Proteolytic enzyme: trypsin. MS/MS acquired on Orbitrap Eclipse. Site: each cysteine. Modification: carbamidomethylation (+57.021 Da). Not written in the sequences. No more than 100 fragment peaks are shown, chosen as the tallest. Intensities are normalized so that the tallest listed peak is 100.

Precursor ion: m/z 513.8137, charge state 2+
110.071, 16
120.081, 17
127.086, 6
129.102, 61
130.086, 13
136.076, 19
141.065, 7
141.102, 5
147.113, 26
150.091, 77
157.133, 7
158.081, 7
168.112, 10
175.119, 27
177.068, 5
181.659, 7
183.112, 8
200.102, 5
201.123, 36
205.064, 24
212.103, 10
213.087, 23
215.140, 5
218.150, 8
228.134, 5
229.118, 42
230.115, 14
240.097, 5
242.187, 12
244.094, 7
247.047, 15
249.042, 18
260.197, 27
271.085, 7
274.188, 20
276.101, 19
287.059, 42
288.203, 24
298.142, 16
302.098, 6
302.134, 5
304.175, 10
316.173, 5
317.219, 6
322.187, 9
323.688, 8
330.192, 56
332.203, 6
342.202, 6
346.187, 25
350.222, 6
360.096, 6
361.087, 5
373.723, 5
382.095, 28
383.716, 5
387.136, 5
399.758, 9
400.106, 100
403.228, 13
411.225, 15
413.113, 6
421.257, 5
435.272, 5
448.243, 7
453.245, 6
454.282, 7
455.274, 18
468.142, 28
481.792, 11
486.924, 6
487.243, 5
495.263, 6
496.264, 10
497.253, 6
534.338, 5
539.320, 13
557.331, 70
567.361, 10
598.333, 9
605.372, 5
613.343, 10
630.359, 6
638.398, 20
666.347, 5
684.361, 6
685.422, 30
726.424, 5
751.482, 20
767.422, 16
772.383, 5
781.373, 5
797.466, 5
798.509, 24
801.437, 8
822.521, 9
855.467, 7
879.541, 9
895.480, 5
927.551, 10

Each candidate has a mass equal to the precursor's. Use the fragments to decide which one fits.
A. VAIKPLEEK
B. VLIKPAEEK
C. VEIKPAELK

C, which is VEIKPAELK.

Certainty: 0.99
Identified fragments: 129.10 y1-H2O; 130.09 y1-NH3; 147.11 y1; 201.12 a2; 229.12 b2; 242.19 y2-H2O; 260.20 y2; 298.14 internal PAE; 342.20 b3; 399.76 y7++; 411.23 internal PAEL; 455.27 y8-H2O++; 539.32 y5-H2O; 557.33 y5; 685.42 y6; 798.51 y7; 927.55 y8
Looks chimeric with: M[Oxidation]GALALHVAK (2+, m/z 513.79): 205.06 b2; 218.15 y2; 276.10 b3; 317.22 y3; 567.36 y5; 638.40 y6; 751.48 y7; 822.52 y8; 879.54 y9